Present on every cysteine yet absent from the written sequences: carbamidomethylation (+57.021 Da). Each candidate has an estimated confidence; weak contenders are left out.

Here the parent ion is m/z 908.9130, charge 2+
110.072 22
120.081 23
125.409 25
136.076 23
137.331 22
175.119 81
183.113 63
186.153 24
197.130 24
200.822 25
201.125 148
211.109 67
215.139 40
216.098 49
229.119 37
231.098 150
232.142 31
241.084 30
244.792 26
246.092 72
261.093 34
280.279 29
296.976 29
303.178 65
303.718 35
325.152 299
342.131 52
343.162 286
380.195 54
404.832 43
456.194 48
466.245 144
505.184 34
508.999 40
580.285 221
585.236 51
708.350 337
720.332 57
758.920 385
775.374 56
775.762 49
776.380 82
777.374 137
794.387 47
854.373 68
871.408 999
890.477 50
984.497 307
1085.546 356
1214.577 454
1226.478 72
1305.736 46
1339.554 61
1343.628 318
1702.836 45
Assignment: EVNMEETIYQNYQR
Probability correct: 0.99
Modifications: none | Molecular formula: C77H117N21O28S | Calculated mass: 1815.8098 Da | Precursor mass error: +0.9 ppm | Explained intensity: 73% | Bond coverage: 12 of 13 | Protein match: DNA replication licensing factor MCM2 (MCM2, P49736) | Position in protein: 362-375 | Residues the ladder does not order: E1-V2
Ions assigned: 871.408 y6 | 1214.577 y9 | 1085.546 y8 | 708.350 y5 | 1343.628 y10 | 984.497 y7 | 325.152 b3-H2O | 343.162 b3 | 580.285 y4 | 231.098 int(ET) | 201.125 a2 | 466.245 y3 | 175.119 y1 | 246.092 int(NM) | 854.373 y6-NH3 | 211.109 b2-H2O | 303.178 y2 | 585.236 b5-H2O | 456.194 b4-H2O | 215.139 int(TI) | 229.119 b2 | 261.093 int(ME) | 197.130 int(TI-H2O) | 136.076 immonium Y

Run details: Sample: Homo sapiens. Frag. method: HCD.